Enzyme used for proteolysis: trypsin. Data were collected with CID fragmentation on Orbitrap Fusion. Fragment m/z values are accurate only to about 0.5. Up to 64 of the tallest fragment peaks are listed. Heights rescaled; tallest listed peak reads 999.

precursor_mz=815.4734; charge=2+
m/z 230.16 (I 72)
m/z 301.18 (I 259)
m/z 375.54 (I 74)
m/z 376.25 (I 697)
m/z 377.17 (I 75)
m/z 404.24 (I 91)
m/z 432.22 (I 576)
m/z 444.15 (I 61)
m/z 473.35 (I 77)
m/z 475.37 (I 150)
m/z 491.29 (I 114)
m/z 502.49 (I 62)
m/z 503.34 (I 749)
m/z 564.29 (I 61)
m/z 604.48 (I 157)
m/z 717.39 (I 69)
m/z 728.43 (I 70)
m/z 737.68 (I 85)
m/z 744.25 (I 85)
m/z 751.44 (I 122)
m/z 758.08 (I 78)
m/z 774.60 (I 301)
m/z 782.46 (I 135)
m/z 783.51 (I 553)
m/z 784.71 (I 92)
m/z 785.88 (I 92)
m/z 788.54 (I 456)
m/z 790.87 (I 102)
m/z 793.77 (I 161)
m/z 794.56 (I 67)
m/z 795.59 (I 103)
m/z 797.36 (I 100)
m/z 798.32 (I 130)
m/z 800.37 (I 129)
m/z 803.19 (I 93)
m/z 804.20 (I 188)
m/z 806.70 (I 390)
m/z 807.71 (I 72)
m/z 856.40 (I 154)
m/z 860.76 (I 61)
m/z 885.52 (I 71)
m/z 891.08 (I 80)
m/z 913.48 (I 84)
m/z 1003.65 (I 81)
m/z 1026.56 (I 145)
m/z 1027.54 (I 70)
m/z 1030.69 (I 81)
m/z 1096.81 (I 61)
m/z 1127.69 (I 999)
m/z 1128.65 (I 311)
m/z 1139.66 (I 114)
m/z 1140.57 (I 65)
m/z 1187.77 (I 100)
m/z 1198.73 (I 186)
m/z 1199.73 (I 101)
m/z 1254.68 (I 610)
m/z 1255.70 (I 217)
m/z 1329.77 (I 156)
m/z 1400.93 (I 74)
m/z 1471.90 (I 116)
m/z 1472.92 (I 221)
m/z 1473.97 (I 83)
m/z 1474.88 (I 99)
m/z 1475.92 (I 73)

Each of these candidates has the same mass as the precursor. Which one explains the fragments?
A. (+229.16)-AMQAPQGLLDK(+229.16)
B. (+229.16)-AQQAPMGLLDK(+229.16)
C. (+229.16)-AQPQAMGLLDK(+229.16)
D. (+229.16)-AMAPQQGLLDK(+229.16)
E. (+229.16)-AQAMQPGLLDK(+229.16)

Candidate D: (+229.16)-AMAPQQGLLDK(+229.16). Matched b and y ions stand at 15 for A, 12 for B, 12 for C, 19 for D and 12 for E.

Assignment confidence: 0.99
Identified fragments:
301.18,b_1
376.25,y_1
377.17,y_1 iso1
404.24,a_2
432.22,b_2
473.35,y_2-H2O
475.37,a_3
491.29,y_2
503.34,b_3
564.29,y_8 2+
604.48,y_3
717.39,y_4
728.43,b_5
774.60,y_5
806.70,p-H2O 2+
856.40,b_6
913.48,b_7
1026.56,b_8
1027.54,b_8 iso1
1030.69,y_7
1127.69,y_8
1128.65,y_8 iso1
1139.66,b_9
1140.57,b_9 iso1
1198.73,y_9
1199.73,y_9 iso1
1254.68,b_10
1255.70,b_10 iso1
1329.77,y_10